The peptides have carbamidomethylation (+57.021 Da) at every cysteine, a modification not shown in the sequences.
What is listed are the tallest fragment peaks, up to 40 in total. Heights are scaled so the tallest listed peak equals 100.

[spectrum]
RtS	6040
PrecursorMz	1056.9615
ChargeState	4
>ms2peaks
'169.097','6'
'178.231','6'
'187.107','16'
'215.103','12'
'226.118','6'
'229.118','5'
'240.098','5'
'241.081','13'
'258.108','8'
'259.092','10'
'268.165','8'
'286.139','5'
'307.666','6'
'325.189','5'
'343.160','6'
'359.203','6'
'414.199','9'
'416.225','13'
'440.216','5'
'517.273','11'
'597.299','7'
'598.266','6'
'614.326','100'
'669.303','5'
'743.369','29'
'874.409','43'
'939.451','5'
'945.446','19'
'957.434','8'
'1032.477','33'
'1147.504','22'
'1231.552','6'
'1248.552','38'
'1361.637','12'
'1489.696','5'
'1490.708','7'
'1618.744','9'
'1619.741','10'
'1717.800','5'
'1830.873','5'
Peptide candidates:
#1 DVAGASWGNVS[Phospho]GEEEEEEDGPAVLVEQLTDSAMEPTGPSR [80%]
#2 DVAGAS[Phospho]WGNVSGEEEEEEDGPAVLVEQLTDSAMEPTGPSR [20%]
Localization is not certain.
Source protein: Guanine nucleotide-binding protein-like 1 (Gnl1, P36916); Position in protein: 314-353; Species: Mus musculus
Assignments under the best match:
169.097 int PA
187.107 a(2)
215.103 b(2)
226.118 int GPA
229.118 int VE
240.098 int EQ-H2O
241.081 int EE-H2O
258.108 int EQ
259.092 int EE
268.165 int PAV
286.139 b(3)
307.666 y(6)++
325.189 int GPAV
343.160 b(4)
359.203 y(3)
414.199 b(5)
416.225 y(4)
440.216 int PTGPS
517.273 y(5)
597.299 y(6)-NH3
614.326 y(6)
669.303 b(7)-H2O
743.369 y(7)
874.409 y(8)
945.446 y(9)
957.434 b(10)
1032.477 y(10)
1147.504 y(11)
1248.552 y(12)
1361.637 y(13)
1489.696 y(14)
1490.708 y(14) iso1
1618.744 y(15)
1619.741 y(15) iso1
1717.800 y(16)

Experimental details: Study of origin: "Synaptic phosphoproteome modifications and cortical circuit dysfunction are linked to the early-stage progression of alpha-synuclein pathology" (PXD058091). Sample from Mus musculus. Experimental condition: strain: C57; material: sensorimotor cortex homogenate; treatment: monomeric alpha-synuclein (control); time: 3 months post-injection; extract: phosphopeptide enrichment (PolyMAC). The protein sample was treated with trypsin for digestion. Mass spectrometer: Orbitrap Fusion Lumos. Fragmentation method: HCD.